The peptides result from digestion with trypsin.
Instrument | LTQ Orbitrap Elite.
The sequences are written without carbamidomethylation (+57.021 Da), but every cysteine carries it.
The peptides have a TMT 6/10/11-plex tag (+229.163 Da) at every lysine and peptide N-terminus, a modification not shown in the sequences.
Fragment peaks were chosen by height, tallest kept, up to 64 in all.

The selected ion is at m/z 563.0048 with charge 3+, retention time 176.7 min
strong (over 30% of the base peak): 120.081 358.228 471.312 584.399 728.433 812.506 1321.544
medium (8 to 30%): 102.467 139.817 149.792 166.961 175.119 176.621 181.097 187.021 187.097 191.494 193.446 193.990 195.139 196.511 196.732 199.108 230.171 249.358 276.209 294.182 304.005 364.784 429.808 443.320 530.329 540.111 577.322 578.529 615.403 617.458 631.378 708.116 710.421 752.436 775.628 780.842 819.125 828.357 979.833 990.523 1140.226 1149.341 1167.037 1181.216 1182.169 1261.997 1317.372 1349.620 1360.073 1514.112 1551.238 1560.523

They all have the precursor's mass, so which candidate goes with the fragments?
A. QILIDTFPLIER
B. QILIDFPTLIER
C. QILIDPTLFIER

Option B: QILIDFPTLIER.

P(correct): 99%
Matched peaks:
- 120.081: F immonium
- 175.119: y1
- 181.097: int PT-H2O
- 199.108: int PT
- 230.171: whole tag
- 358.228: b1
- 443.320: a2
- 471.312: b2
- 530.329: y4
- 584.399: b3
- 631.378: y5
- 710.421: y6-H2O
- 728.433: y6
- 812.506: b5
- 990.523: y8